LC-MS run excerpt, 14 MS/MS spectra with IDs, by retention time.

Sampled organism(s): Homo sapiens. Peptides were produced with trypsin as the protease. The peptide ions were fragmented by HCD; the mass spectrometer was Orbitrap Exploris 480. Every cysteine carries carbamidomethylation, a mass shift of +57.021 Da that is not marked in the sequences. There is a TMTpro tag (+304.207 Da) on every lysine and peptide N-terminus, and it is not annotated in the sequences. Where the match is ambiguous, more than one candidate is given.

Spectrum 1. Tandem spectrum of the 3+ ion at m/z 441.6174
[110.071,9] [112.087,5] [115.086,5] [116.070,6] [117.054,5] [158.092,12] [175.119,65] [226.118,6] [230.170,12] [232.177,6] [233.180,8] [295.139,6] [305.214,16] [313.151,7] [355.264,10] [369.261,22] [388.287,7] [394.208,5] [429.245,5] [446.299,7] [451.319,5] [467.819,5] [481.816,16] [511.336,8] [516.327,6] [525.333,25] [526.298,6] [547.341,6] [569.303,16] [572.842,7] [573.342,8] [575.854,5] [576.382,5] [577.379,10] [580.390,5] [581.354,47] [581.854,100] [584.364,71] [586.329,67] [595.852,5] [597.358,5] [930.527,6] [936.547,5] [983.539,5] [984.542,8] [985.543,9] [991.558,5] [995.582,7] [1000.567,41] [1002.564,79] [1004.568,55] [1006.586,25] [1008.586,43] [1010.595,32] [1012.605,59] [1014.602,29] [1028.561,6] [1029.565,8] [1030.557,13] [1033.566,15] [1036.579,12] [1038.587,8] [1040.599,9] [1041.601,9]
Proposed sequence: KPGASVR (very likely)
Fragment assignments: 112.09 imm. R-NH3; 158.09 y1-NH3; 175.12 y1; 226.12 int(PGA); 305.21 intact tag; 313.15 int(PGAS); 369.26 b1^2; 446.30 b3^2; 481.82 b4^2; 516.33 b5-H2O^2; 525.33 b5^2; 569.30 y6-NH3; 586.33 y6

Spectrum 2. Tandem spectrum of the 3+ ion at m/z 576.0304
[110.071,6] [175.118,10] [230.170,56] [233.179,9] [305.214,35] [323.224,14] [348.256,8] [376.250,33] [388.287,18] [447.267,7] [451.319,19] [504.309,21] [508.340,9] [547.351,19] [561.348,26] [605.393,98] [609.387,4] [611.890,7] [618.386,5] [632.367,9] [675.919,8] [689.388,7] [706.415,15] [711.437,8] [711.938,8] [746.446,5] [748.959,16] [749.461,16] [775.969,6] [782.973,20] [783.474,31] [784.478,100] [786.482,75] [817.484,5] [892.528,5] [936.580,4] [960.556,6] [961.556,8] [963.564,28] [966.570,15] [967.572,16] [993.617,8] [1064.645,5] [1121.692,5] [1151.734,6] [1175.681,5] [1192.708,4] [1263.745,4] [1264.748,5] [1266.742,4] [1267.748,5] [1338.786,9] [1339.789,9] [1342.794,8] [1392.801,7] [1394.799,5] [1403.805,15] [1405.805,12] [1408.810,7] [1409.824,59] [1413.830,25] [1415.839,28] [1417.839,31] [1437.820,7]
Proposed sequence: AQAGGKPGK (near certain)
Fragment assignments: 305.21 intact tag; 348.26 a1; 376.25 b1; 451.32 y1; 504.31 b2; 508.34 y2; 547.35 a3; 561.35 b6^2; 605.39 y3; 611.89 y7^2; 618.39 int(AGGK); 632.37 b4; 675.92 y8^2; 689.39 b5; 1121.69 b6; 1151.73 y6

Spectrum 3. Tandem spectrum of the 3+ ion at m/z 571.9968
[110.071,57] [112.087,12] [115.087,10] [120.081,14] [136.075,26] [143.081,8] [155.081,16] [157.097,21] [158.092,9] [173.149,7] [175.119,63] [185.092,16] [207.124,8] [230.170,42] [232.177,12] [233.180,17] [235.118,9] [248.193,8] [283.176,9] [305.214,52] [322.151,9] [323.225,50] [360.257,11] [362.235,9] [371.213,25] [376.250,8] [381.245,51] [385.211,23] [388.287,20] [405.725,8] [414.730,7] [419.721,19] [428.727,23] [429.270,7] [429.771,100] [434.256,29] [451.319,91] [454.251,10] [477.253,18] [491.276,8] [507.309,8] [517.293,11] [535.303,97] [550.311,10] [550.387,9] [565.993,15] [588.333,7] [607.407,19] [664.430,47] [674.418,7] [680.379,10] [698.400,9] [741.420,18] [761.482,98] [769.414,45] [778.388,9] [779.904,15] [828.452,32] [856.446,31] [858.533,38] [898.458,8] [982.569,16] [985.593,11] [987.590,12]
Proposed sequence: ETPHSPPGGVK (near certain)
Fragment assignments: 110.07 imm. H; 155.08 int(PG); 157.10 int(GV); 185.09 int(SP); 207.12 int(PH-CO); 235.12 int(PH); 305.21 intact tag; 322.15 int(PHS); 381.25 y5^2; 385.21 b4^2; 419.72 b5-H2O^2; 428.73 b5^2; 429.77 y6^2; 434.26 b1; 451.32 y1; 477.25 b6^2; 507.31 a2; 517.29 b2-H2O; 535.30 b2; 550.39 y2; 565.99 precursor-H2O^3; 607.41 y3; 664.43 y4; 741.42 a4; 761.48 y5; 769.41 b4; 828.45 a5; 856.45 b5; 858.53 y6

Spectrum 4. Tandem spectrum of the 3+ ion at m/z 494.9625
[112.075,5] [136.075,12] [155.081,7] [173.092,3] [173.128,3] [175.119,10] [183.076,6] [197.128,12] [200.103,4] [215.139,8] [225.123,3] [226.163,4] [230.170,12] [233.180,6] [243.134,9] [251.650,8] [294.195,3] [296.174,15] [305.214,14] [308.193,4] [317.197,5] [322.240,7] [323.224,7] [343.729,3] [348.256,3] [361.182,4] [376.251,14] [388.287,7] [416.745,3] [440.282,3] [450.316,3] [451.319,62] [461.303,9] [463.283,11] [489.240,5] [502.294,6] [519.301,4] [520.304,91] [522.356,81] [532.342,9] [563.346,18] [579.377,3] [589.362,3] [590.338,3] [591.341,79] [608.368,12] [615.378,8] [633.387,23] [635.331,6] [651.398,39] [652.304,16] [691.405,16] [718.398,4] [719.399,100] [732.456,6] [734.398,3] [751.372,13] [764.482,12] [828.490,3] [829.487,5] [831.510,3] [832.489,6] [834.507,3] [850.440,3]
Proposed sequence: ASGAQLEAK (near certain)
Fragment assignments: 200.10 int(AQ); 215.14 int(LE-CO); 225.12 int(LE-H2O); 226.16 y1^2; 243.13 int(LE); 305.21 intact tag; 317.20 y3-H2O^2; 348.26 a1; 376.25 b1; 451.32 y1; 463.28 b2; 502.29 b3-H2O; 520.30 b3; 522.36 y2; 563.35 a4; 591.34 b4; 633.39 y3-H2O; 651.40 y3; 691.41 a5; 719.40 b5; 764.48 y4; 832.49 b6

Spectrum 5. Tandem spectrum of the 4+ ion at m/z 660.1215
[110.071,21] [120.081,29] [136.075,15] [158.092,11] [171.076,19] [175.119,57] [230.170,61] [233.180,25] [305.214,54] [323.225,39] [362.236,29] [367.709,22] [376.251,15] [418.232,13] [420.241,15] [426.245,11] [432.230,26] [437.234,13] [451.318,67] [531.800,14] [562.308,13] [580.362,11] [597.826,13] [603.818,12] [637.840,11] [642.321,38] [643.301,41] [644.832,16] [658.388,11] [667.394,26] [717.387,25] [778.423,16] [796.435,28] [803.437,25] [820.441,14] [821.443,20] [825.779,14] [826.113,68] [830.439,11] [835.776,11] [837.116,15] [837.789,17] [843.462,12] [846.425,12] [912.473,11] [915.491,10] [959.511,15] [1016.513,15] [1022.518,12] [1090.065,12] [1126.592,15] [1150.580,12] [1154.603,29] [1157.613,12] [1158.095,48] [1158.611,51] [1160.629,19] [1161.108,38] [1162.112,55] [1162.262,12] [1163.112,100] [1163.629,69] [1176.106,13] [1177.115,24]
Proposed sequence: ASRDEIFAQSKESEK (near certain)
Fragment assignments: 120.08 imm. F; 305.21 intact tag; 367.71 b4^2; 376.25 b1; 432.23 b5^2; 451.32 y1; 562.31 b7^2; 580.36 y2; 597.83 b8^2; 658.39 y6^2; 667.39 y3; 717.39 b4-NH3; 778.42 y4-H2O; 796.44 y4; 846.43 b5-NH3; 959.51 b6-NH3

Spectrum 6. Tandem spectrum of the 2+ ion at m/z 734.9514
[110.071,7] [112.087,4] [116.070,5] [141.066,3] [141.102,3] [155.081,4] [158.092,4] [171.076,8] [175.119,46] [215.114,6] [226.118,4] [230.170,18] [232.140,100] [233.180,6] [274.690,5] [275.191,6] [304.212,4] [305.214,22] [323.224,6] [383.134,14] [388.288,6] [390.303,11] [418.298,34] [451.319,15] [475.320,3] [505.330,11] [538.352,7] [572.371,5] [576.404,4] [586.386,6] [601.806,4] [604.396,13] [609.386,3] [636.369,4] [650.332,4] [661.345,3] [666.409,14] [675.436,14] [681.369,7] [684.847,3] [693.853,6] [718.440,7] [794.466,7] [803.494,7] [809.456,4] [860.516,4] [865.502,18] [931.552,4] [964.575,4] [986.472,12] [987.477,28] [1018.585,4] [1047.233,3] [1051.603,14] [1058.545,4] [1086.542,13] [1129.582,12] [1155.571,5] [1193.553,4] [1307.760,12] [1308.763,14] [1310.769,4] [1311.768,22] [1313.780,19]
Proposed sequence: ISVAQGASK (near certain)
Fragment assignments: 305.21 intact tag; 390.30 a1; 418.30 b1; 451.32 y1; 505.33 b2; 538.35 y2; 576.40 a3; 586.39 b3-H2O; 604.40 b3; 609.39 y3; 666.41 y4; 675.44 b4; 794.47 y5; 803.49 b5; 860.52 b6; 865.50 y6; 931.55 b7; 964.58 y7; 1018.59 b8; 1051.60 y8

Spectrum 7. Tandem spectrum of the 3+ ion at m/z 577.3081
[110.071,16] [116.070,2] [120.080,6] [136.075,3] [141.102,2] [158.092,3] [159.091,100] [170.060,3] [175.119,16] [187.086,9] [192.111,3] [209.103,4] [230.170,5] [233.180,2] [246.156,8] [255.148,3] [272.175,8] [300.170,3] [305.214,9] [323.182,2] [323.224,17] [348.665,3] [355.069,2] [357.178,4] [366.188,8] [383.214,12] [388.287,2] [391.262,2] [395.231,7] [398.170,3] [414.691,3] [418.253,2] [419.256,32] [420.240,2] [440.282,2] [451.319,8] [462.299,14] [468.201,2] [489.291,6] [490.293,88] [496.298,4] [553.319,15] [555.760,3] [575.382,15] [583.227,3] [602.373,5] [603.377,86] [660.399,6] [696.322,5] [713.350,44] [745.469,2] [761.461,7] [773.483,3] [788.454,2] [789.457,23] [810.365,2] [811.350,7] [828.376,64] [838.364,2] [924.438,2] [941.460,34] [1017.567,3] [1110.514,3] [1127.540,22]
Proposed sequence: NAIWIDCGIHAR (near certain)
Fragment assignments: 110.07 imm. H; 158.09 y1-NH3; 159.09 imm. W; 175.12 y1; 192.11 y3^2; 209.10 int(HA); 246.16 y2; 272.18 int(IW-CO); 300.17 int(IW); 305.21 intact tag; 348.67 y6-NH3^2; 357.18 y6^2; 366.19 y3-NH3; 383.21 y3; 391.26 a1; 414.69 y7^2; 419.26 b1; 462.30 a2; 468.20 int(CGIH); 490.29 b2; 496.30 y4; 553.32 y5; 555.76 y9-NH3^2; 575.38 a3; 603.38 b3; 696.32 y6-NH3; 713.35 y6; 761.46 a4; 789.46 b4; 810.37 y7-H2O; 811.35 y7-NH3; 828.38 y7; 924.44 y8-NH3; 941.46 y8; 1017.57 b6; 1110.51 y9-NH3; 1127.54 y9

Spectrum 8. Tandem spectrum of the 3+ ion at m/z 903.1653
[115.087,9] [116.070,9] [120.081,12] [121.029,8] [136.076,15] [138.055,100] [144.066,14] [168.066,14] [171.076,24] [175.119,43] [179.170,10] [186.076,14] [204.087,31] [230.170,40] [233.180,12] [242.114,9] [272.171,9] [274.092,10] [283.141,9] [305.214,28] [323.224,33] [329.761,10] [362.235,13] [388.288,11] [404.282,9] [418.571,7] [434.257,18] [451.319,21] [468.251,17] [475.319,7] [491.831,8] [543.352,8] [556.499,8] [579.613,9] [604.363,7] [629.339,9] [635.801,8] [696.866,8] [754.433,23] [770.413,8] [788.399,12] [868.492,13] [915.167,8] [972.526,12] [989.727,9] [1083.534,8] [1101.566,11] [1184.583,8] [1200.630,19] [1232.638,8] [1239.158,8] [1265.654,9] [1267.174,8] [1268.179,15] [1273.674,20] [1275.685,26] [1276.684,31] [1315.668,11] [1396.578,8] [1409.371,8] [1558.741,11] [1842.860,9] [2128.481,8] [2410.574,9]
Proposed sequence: ELGLKNEDVEALQQQQTR (near certain)
Fragment assignments: 175.12 y1; 305.21 intact tag; 434.26 b1; 604.36 b3; 754.43 b8^2; 788.40 y6; 868.49 b10^2; 972.53 y8; 1101.57 y9; 1200.63 y10; 1315.67 y11; 1558.74 y13

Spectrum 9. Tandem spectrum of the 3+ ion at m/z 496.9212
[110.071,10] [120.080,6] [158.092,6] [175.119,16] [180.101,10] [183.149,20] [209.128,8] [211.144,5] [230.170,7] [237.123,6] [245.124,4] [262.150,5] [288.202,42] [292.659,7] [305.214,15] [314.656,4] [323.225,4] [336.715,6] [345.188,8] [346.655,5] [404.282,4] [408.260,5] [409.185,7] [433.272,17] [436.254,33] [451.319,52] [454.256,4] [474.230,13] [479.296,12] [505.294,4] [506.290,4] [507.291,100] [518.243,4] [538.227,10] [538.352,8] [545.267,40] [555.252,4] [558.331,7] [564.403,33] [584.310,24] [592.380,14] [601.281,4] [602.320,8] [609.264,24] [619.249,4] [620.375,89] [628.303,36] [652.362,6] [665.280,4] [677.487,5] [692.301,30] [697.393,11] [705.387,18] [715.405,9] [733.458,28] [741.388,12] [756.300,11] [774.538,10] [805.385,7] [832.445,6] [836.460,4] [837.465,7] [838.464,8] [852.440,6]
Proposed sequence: MALLM(+15.99)AEM(+15.99)SR (near certain)
Fragment assignments: 158.09 y1-NH3; 175.12 y1; 245.12 y2-NH3; 262.15 y2; 305.21 intact tag; 345.19 y3-CH4SO; 408.26 a1; 409.19 y3; 436.25 b1; 474.23 y4-CH4SO; 479.30 a2; 507.29 b2; 538.23 y4; 545.27 y5-CH4SO; 592.38 a3; 609.26 y5; 620.38 b3; 692.30 y6-CH4SO; 733.46 b4; 756.30 y6; 805.39 y7-CH4SO

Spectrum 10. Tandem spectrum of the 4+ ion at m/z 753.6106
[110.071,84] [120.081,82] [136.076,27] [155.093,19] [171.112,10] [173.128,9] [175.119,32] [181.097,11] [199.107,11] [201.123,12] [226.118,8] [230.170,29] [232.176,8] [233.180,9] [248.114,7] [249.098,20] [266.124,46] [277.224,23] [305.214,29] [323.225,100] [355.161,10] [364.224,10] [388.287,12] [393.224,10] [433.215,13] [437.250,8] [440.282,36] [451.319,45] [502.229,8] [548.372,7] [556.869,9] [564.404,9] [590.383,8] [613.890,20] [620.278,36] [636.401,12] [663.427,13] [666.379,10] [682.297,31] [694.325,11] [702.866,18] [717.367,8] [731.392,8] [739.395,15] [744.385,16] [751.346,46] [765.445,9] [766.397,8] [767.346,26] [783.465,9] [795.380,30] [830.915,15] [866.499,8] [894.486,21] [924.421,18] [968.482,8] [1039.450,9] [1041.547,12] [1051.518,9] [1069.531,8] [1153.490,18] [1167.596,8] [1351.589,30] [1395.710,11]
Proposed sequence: HQPQEFPTYVEPTNDEICEAFR (very likely)
Fragment assignments: 110.07 imm. H; 120.08 imm. F; 136.08 imm. Y; 175.12 y1; 305.21 intact tag; 355.16 int(PQE); 393.22 y3; 502.23 int(PQEF); 682.30 y5; 766.40 b10^2; 795.38 y6; 830.92 b11^2; 924.42 y7; 1039.45 y8; 1153.49 y9; 1351.59 y11

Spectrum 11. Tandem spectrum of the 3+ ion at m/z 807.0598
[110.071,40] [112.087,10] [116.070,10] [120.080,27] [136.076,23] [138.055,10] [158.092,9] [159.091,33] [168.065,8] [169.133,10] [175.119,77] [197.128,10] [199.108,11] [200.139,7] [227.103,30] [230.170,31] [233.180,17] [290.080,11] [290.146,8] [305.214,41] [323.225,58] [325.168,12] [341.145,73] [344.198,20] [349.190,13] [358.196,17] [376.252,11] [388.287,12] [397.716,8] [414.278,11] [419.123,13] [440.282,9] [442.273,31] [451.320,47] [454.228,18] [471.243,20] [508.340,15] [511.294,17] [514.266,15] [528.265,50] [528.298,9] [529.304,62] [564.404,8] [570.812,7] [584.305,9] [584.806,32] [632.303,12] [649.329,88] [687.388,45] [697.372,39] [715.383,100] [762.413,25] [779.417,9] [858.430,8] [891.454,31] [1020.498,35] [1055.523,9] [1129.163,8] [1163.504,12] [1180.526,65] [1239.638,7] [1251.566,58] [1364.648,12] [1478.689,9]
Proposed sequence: HSWPENLACEELPVYDR (near certain)
Fragment assignments: 110.07 imm. H; 112.09 imm. R-NH3; 136.08 imm. Y; 158.09 y1-NH3; 159.09 imm. W; 169.13 int(PV-CO); 175.12 y1; 197.13 int(PV); 199.11 int(PE-CO); 227.10 int(PE); 290.08 int(CE); 290.15 y2; 305.21 intact tag; 325.17 y5^2; 341.15 int(PEN); 349.19 b3-H2O^2; 358.20 b3^2; 397.72 b4-H2O^2; 414.28 a1; 419.12 int(CEE); 442.27 b1; 454.23 int(PENL); 471.24 b5^2; 511.29 b2-H2O; 528.27 b6^2; 529.30 b2; 584.81 b7^2; 632.30 y5-NH3; 649.33 y5; 687.39 a3; 697.37 b3-H2O; 715.38 b3; 762.41 y6; 891.45 y7; 1020.50 y8; 1055.52 b6; 1163.50 y9-NH3; 1180.53 y9; 1239.64 b8; 1251.57 y10; 1364.65 y11; 1478.69 y12

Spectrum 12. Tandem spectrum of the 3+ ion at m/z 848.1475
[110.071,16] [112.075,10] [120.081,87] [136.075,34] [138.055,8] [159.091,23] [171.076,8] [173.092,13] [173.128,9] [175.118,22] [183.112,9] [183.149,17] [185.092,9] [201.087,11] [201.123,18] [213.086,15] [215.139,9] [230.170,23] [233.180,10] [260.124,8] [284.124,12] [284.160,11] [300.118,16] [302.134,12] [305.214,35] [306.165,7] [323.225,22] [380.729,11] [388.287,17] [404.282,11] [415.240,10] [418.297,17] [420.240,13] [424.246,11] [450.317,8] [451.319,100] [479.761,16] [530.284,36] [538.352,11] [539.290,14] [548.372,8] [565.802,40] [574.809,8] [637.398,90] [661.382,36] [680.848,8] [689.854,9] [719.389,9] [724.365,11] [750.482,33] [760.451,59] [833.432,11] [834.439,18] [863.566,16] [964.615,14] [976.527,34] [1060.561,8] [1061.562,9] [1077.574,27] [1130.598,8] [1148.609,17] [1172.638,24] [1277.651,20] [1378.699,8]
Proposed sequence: DLQVSETAETSLTLLWK (near certain)
Fragment assignments: 159.09 imm. W; 284.12 int(ETA-H2O); 302.13 int(ETA); 305.21 intact tag; 420.24 b1; 451.32 y1; 637.40 y2; 661.38 b3; 750.48 y3; 760.45 b4; 863.57 y4; 964.62 y5; 976.53 b6; 1077.57 b7; 1130.60 b8-H2O; 1148.61 b8; 1277.65 b9; 1378.70 b10

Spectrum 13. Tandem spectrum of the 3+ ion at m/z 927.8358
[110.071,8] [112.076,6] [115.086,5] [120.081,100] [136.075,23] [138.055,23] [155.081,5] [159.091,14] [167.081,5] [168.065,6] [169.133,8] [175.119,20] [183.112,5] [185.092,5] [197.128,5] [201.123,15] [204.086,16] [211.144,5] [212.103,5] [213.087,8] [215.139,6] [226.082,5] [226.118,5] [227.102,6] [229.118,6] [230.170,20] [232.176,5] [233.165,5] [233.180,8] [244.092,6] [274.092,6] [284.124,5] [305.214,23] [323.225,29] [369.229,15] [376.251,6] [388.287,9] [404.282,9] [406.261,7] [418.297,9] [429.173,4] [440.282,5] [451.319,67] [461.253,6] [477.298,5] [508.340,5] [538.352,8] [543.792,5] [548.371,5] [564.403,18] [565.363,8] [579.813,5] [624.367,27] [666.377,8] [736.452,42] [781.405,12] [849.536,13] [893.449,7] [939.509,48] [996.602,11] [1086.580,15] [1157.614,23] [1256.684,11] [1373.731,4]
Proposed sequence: TAFISDFAVTADGNAFIGDIK (near certain)
Fragment assignments: 120.08 imm. F; 183.11 int(IS-H2O); 201.12 int(IS); 229.12 int(DI); 244.09 int(ADG); 305.21 intact tag; 406.26 b1; 451.32 y1; 477.30 b2; 564.40 y2; 624.37 b3; 736.45 y4; 849.54 y5; 939.51 b6; 996.60 y6; 1086.58 b7; 1157.61 b8; 1256.68 b9

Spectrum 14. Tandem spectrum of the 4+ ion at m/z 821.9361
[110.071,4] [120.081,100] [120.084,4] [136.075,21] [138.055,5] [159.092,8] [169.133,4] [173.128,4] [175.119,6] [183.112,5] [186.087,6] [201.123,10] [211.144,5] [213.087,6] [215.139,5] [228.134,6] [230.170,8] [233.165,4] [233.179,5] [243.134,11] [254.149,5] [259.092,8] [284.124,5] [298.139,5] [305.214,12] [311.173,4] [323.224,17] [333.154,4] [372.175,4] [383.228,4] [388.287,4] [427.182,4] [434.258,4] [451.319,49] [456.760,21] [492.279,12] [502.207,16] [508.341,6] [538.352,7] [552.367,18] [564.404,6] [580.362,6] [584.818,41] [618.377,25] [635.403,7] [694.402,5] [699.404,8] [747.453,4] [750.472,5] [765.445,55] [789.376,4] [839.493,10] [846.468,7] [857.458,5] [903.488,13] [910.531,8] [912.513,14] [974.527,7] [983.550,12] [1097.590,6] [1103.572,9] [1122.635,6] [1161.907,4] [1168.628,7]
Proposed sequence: ELAFFANALEEVSIETIEAGFM(+15.99)TK (near certain)
Fragment assignments: 120.08 imm. F; 173.13 int(SI-CO); 183.11 int(SI-H2O); 186.09 int(AN); 201.12 int(SI); 215.14 int(TI); 243.13 int(LE); 259.09 int(EE); 305.21 intact tag; 333.15 int(FAN); 372.18 int(LEE); 434.26 b1; 451.32 y1; 552.37 y2; 618.38 b3; 635.40 y3-CH4SO; 699.40 y3; 765.45 b4; 839.49 y5-CH4SO; 846.47 y4; 903.49 y5; 910.53 y6-CH4SO; 912.51 b5; 974.53 y6; 983.55 b6; 1097.59 b7; 1103.57 y7; 1168.63 b8